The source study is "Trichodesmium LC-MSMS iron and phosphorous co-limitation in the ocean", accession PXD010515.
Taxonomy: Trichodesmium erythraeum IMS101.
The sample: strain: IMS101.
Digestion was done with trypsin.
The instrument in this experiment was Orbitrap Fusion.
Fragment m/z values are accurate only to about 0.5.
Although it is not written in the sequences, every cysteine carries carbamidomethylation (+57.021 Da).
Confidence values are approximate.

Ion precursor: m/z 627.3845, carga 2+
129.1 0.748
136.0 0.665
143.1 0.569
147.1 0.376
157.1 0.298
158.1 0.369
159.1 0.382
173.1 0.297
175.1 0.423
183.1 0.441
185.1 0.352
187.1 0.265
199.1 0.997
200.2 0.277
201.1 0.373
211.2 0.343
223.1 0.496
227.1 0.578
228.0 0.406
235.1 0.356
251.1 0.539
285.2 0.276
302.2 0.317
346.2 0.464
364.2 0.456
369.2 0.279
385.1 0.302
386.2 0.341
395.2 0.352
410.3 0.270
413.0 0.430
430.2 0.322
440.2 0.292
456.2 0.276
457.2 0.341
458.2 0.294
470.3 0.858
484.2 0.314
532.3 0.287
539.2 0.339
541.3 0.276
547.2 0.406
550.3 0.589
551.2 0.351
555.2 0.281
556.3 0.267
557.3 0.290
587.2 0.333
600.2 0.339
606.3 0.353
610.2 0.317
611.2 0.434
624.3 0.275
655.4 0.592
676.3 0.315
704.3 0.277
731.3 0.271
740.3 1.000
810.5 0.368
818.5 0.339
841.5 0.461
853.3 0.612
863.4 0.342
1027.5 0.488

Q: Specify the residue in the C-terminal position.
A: K = lysine.

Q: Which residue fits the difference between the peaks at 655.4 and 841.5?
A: The two peaks differ by 186.1; this matches tryptophan (W), residue mass 186.1.

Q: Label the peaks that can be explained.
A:
199.1  a2
470.3  y4
129.1  y1-H2O
655.4  y6
227.1  b2
1027.5  y9
841.5  y7
413.0  b4
159.1  immonium W
147.1  y1
395.2  b4-H2O
863.4  b8-H2O

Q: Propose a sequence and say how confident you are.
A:
1. ILADWGKPLIK (confidence 99%)

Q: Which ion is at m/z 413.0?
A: The peak at m/z 413.0 is b4: the first 4 residues (ILAD), charge 1+.